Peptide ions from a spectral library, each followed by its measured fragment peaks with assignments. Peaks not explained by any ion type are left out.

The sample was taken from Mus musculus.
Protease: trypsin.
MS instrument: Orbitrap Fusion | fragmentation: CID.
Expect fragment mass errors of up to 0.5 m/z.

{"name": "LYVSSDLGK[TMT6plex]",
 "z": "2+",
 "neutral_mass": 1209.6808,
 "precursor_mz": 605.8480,
 "mz": [249.32, 277.29, 376.39, 433.37, 434.34, 463.33, 467.90, 532.20, 546.43, 547.45, 549.67, 596.98, 647.26, 661.61, 665.34, 666.34, 748.42, 760.38, 761.43, 778.39, 779.51, 835.49, 836.53, 934.48, 935.43],
 "intensity": [8, 21, 67, 100, 14, 5, 27, 7, 24, 7, 8, 64, 7, 22, 19, 6, 10, 10, 5, 42, 10, 52, 16, 15, 5],
 "assignment": ["a2", "b2", "y1 or b3", "y2", "y2 iso1", "b4", "y7++", "b5-H2O", "y3", "y3 iso1", "y8++", "precursor-H2O++", "b6-H2O", "y4", "b6", "b6 iso1", "y5", "b7-H2O", "b7-H2O iso1", "b7", "b7 iso1", "y6", "y6 iso1", "y7", "y7 iso1"]}
ID confidence: 99%

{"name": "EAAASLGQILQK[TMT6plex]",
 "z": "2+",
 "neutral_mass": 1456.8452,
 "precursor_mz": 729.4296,
 "mz": [376.48, 377.46, 430.13, 486.47, 504.50, 505.56, 525.33, 526.40, 543.40, 558.68, 582.43, 594.01, 600.48, 617.49, 618.64, 629.69, 710.34, 713.59, 720.65, 823.43, 841.46, 842.47, 858.58, 915.60, 916.79, 936.52, 937.68, 954.51, 955.63, 1028.48, 1029.56, 1064.51, 1082.48, 1083.60, 1115.59, 1116.63],
 "intensity": [60, 6, 5, 5, 68, 13, 16, 5, 14, 13, 8, 17, 9, 100, 21, 16, 10, 6, 52, 29, 33, 12, 19, 71, 23, 16, 9, 21, 8, 13, 7, 6, 22, 14, 11, 7],
 "assignment": ["y1", "y1 iso1", "b5", "y2-H2O", "y2", "y2 iso1", "b6-H2O", "b6-H2O iso1", "b6", "y8++", "b7-H2O", "y9++", "b7 or y3-NH3", "y3", "y3 iso1", "y10++", "b8-H2O", "y4-NH3", "precursor-H2O++", "b9-H2O", "b9", "b9 iso1", "y5", "y6", "y6 iso1", "b10-H2O", "b10-H2O iso1", "b10", "b10 iso1", "y7", "y7 iso1", "b11-H2O", "b11", "b11 iso1", "y8", "y8 iso1"]}
ID confidence: 99%

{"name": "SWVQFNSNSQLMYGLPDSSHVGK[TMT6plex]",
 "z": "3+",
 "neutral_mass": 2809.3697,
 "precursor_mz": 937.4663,
 "mz": [433.46, 528.49, 532.41, 584.82, 613.59, 648.34, 695.14, 760.42, 813.75, 817.06, 846.67, 881.38, 908.63, 981.35, 1025.24, 1055.45, 1073.26, 1082.10, 1155.83, 1219.80],
 "intensity": [20, 100, 10, 10, 62, 11, 72, 31, 40, 35, 47, 23, 10, 12, 50, 12, 13, 55, 75, 36],
 "assignment": ["y2", "y8++", "y3", "y9++", "y10++", "b5", "y11++", "y12++", "y20+++", "y13++", "y21+++", "y14++", "y22+++", "y16++", "y17++", "y8", "y18-H2O++", "y18++", "y19++", "y20++"]}
ID confidence: 99%

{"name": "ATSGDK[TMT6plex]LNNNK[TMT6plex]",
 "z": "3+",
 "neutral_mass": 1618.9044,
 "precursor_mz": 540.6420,
 "mz": [376.41, 416.33, 432.32, 442.96, 452.10, 454.55, 483.53, 490.41, 508.77, 535.06, 565.82, 594.97, 604.38, 623.04, 681.33, 718.36, 719.43, 724.73, 789.41, 831.42, 902.73],
 "intensity": [27, 13, 6, 26, 18, 21, 74, 32, 100, 97, 7, 12, 45, 9, 13, 25, 13, 34, 6, 5, 10],
 "assignment": ["y1", "y5++", "b5", "b7-H2O++", "b7++", "y8+++", "y9+++", "y2", "b8++", "precursor-H2O+++", "b9++", "y6++", "y3", "b10++", "y8++", "y4", "y4 iso1", "y9++", "b6", "y5", "b7"]}
ID confidence: 99%

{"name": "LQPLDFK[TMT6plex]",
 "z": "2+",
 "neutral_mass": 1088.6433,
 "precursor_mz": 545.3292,
 "mz": [225.33, 242.36, 376.41, 377.31, 424.38, 425.06, 452.48, 523.45, 524.57, 536.60, 567.42, 638.49, 639.47, 848.51, 849.52],
 "intensity": [4, 21, 5, 1, 7, 100, 2, 6, 2, 12, 3, 5, 1, 59, 18],
 "assignment": ["b2-NH3", "b2", "y1", "y1 iso1", "a4", "y5++", "b4", "y2", "y2 iso1", "precursor-H2O++", "b5", "y3", "y3 iso1", "y5", "y5 iso1"]}
ID confidence: 95%